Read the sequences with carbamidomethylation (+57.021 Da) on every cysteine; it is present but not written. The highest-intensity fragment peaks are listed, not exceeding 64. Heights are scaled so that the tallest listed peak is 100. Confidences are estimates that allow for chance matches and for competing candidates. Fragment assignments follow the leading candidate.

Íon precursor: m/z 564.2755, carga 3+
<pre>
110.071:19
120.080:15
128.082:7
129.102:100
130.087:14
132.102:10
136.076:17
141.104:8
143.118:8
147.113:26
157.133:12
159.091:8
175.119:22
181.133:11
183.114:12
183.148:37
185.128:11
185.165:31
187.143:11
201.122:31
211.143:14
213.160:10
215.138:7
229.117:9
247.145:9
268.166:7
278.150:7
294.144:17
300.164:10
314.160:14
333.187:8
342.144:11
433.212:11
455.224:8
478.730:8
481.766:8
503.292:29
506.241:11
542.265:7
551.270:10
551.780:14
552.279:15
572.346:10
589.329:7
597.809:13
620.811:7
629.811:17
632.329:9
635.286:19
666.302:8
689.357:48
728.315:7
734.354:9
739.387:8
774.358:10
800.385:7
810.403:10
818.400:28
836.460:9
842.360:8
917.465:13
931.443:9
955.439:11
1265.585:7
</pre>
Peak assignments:
m/z 689.357: y7
m/z 503.292: y5
m/z 818.400: y8
m/z 175.119: y1
m/z 629.811: y12++
m/z 597.809: y12-CH4SO++
m/z 917.465: y9
m/z 157.133: a2
m/z 433.212: b4
m/z 185.128: b2
m/z 774.358: b7
m/z 632.329: y6
m/z 333.187: y3
m/z 620.811: y12-H2O++
m/z 268.166: b3-H2O
m/z 800.385: y8-H2O
Best candidate: LATM[Oxidation]PPM[Oxidation]VEGEGLASR (confidence 99%)
Modified residues: oxidation on M4 and oxidation on M7
Calculated mass: 1689.8066 Da
Share of listed intensity explained: 27%
Cleavages seen: 9 of 15
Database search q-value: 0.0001

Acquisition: The study covers Homo sapiens and Mus musculus. Mouse cerebellum lysed in 8 M urea, in-solution trypsin digestion, label-free nLC-ESI-MS/MS on Orbitrap Exploris 480; sacsin immunoprecipitation eluates from differentiated SH-SY5Y cells analysed on Q Exactive HF. The peptides come from proteins digested with trypsin. How were the ions fragmented? By HCD.